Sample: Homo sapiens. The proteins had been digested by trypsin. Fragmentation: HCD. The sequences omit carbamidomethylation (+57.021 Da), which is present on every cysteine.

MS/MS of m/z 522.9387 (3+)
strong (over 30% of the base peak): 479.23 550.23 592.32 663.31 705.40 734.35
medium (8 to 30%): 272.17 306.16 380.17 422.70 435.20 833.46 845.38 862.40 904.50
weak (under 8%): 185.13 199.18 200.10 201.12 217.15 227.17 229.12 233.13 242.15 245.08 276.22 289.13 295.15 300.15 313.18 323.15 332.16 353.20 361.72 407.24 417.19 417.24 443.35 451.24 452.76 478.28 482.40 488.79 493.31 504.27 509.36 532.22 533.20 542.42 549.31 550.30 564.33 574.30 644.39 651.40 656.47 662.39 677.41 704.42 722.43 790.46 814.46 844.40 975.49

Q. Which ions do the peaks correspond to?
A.
306.16,y2
435.20,y3
550.23,y4
663.31,y5
332.16,y5++
734.35,y6
862.40,y7
975.49,y8
323.15,b3
380.17,b4
479.23,b5
592.32,b6
705.40,b7
353.20,b7++
833.46,b8
417.24,b8++
904.50,b9
452.76,b9++
289.13,y2-NH3
417.19,y3-H2O
532.22,y4-H2O
533.20,y4-NH3
844.40,y7-H2O
845.38,y7-NH3
422.70,y7-H2O++
574.30,b6-H2O
295.15,a3
451.24,a5
564.33,a6
677.41,a7
185.13,int(AL)
199.18,int(LL-CO)
200.10,int(QA)
201.12,int(LD-CO)
227.17,int(LL)
229.12,int(LD)
242.15,int(LQ)
245.08,int(DE)
300.15,int(ALD)
313.18,int(LQA)
407.24,int(HGVL)

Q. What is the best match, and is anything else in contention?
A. (carb)-AAHGVLLQALDEMR
Match confidence: 0.99

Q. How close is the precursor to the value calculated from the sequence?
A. Using the theoretical m/z of 522.9401, one obtains an error of -2.6 ppm.

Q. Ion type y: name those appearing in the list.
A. y2, y3, y4, y5, y6, y7 and y8.